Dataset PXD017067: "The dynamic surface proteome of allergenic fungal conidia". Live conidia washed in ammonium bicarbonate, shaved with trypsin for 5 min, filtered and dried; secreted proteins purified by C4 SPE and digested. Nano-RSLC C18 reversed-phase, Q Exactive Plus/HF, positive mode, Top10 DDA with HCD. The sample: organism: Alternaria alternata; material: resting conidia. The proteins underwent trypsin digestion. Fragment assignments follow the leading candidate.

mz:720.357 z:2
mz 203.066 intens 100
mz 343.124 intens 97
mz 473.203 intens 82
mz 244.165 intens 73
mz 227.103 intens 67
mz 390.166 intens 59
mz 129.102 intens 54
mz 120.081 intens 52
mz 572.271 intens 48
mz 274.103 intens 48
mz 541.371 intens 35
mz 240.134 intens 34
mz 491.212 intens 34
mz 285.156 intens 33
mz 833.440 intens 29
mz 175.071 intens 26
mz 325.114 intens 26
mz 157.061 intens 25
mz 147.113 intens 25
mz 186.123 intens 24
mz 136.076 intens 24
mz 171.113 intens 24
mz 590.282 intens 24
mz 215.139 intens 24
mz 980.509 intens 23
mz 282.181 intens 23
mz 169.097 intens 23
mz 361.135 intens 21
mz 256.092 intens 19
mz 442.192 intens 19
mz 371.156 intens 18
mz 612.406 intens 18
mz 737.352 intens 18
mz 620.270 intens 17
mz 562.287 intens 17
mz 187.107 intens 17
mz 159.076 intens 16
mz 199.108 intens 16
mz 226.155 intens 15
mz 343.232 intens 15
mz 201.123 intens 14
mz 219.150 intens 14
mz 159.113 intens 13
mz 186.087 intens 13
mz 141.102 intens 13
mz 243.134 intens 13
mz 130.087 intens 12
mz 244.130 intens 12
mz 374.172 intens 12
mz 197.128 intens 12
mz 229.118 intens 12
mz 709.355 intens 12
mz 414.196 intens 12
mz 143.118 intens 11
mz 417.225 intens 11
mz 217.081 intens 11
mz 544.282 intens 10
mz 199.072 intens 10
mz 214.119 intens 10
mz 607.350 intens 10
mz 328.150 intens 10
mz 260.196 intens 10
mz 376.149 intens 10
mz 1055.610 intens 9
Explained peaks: 120.08 F immonium, 129.10 y1-18, 130.09 y1-17, 136.08 Y immonium, 147.11 y1, 175.07 a2, 203.07 b2, 226.16 y2-18, 244.17 y2, 256.09 b3-18, 274.10 b3, 343.12 b4-18, 343.23 y3, 361.14 b4, 374.17 internal FPE, 390.17 internal PEY, 417.23 y7^2, 442.19 b5-18, 491.21 internal PEYT, 590.28 internal PEYTV, 607.35 y5, 833.44 y7, 980.51 y8
Rank 1: SDASVFPEYTVPK
Confidence in the match: 0.99
Modified residues: none | Calculated monoisotopic mass: 1438.6980 Da | Backbone bonds with an ion: 9 of 12 | Protein: 40S ribosomal protein S26 (AA0117_g938, A0A177DZ19) | Observed mass: 1438.699 Da | Residues whose order the peaks leave open: S1-D2, P7-E8, Y9-T10